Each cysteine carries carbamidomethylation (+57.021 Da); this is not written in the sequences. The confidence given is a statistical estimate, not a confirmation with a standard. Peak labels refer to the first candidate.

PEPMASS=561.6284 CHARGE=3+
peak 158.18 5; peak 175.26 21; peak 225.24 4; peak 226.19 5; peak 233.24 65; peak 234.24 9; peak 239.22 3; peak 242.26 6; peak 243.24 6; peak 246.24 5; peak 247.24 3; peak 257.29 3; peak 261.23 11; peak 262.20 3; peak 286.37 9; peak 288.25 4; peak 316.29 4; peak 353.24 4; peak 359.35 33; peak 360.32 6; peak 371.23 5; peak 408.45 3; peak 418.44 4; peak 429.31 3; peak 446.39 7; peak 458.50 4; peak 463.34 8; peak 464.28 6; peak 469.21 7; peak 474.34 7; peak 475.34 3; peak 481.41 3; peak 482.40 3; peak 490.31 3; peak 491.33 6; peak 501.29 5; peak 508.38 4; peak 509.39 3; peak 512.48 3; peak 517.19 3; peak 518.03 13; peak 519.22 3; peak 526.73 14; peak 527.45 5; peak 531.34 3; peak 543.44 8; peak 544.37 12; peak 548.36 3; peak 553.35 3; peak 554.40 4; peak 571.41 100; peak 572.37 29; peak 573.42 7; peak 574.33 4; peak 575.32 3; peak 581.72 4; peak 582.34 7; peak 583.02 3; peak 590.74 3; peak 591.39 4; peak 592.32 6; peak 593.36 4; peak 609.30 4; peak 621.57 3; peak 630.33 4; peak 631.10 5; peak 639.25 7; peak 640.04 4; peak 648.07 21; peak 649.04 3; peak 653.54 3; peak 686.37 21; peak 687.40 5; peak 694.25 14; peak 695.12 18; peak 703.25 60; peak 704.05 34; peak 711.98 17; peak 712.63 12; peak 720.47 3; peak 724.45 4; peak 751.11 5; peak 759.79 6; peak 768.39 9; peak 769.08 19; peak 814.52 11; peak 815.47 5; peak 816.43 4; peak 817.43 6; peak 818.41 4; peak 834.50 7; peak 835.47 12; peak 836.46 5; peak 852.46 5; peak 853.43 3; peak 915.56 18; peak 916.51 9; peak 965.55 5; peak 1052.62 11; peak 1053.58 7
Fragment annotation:
- y1, 175.26
- y2, 288.25
- y3, 359.35
- y4, 474.34
- y5, 571.41
- y5++, 286.37
- y6, 686.37
- y7, 814.52
- y8, 915.56
- y9, 1052.62
- y9++, 526.73
- y11++, 648.07
- y12++, 711.98
- b2, 261.23
- y1-NH3, 158.18
- y5-H2O, 553.35
- y5-NH3, 554.40
- y9-H2O++, 518.03
- b3-H2O, 371.23
- a2, 233.24
- b6 or y13++, 768.39
- y3 isotope, 360.32
- y5 isotope, 572.37
- y6 isotope, 687.40
- y7 isotope, 815.47
- y8 isotope, 916.51
- y9 isotope, 1053.58
Possible identities:
* FLQNQHTKDPDAIR - 99%
Mods: none | Share of listed intensity explained: 50% | Backbone bonds with an ion: 11 of 13 | From protein: Complex 1 LYR protein domain-containing protein (Tb10.61.1790, Q388C0) | Species: Trypanosoma brucei | Residues the ladder does not order: F1-L2, N4-Q5

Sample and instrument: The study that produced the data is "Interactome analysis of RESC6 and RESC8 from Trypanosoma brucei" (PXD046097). Taxon: Trypanosoma brucei. Sample details: strain: procyclic form 29-13; material: mitochondrial extract; extract: streptavidin pulldown of biotinylated proteins; genotype: RESC6-TurboID, RESC14 RNAi. The protease here was trypsin. Acquired on Orbitrap Fusion Lumos with HCD. The fragment scans are low resolution (about ±0.5 m/z).